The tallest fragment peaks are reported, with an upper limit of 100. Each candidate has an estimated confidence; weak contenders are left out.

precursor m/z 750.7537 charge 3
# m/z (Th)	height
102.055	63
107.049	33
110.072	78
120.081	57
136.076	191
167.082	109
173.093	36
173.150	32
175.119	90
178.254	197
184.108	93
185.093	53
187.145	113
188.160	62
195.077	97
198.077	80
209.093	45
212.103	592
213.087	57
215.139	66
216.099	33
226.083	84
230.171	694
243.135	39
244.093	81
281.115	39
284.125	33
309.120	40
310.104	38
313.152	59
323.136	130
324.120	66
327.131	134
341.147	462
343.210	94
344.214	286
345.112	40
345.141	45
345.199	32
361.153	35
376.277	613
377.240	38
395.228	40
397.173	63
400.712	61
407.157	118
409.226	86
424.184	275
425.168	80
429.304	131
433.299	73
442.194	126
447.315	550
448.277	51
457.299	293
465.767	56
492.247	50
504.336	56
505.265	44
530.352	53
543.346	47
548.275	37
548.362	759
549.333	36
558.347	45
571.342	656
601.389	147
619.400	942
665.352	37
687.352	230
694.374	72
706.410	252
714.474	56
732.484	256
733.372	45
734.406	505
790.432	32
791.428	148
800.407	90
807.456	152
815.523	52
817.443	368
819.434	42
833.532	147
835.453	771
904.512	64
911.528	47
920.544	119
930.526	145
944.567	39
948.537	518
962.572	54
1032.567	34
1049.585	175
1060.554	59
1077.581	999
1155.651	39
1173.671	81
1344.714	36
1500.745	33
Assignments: {"376.277": "y1 +K(+229.16)", "447.315": "y2 +A", "548.362": "y3 +T", "619.400": "y4 +A", "732.484": "y5 +L", "833.532": "y6 +T", "962.572": "y7 +E", "1173.671": "y9 +PN", "344.214": "b1 +(+229.16)-N", "457.299": "b2 +L", "571.342": "b3 +N", "734.406": "b4 +Y", "835.453": "b5 +T", "948.537": "b6 +L", "1077.581": "b7 +E", "530.352": "y3-18", "601.389": "y4-18", "714.474": "y5-18", "815.523": "y6-18", "944.567": "y7-18", "1155.651": "y9-18", "817.443": "b5-18", "930.526": "b6-18", "1060.554": "b7-17", "1500.745": "b11-18", "429.304": "a2", "543.346": "a3", "706.410": "a4", "807.456": "a5", "920.544": "a6", "1049.585": "a7", "173.093": "internal AT", "184.108": "internal PN-28", "187.145": "internal TL-28", "212.103": "internal PN", "215.139": "internal TL", "216.099": "internal NE-28", "226.083": "internal NE-18", "243.135": "internal LE", "244.093": "internal NE", "323.136": "internal EPN-18", "327.131": "internal NET-18", "341.147": "internal EPN", "345.141": "internal NET", "442.194": "internal PNET", "492.247": "internal LNYT", "102.055": "imm(E)", "136.076": "imm(Y)", "230.171": "tag ion"}
Sequence: (+229.16)-NLNYTLEPNETLATAK(+229.16) (confidence 0.99)
Elemental formula: C94[13C]8H166N22[15N]2O32
Monoisotopic mass: 2249.2309 Da
Precursor mass error: +3.7 ppm
Bond coverage: 14 of 15
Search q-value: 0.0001
Species: Desulfitobacterium hafniense
Precursor neutral mass: 2249.239 Da

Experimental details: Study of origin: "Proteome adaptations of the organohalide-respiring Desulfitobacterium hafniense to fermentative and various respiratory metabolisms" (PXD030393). Sample: Desulfitobacterium hafniense DCB-2. Experimental condition: strain: DCB-2; material: cells; extract: OFF-Gel peptide fraction; fraction: 01. The digest was prepared with trypsin. The instrument in this experiment was Orbitrap Fusion Lumos; ions were fragmented by HCD.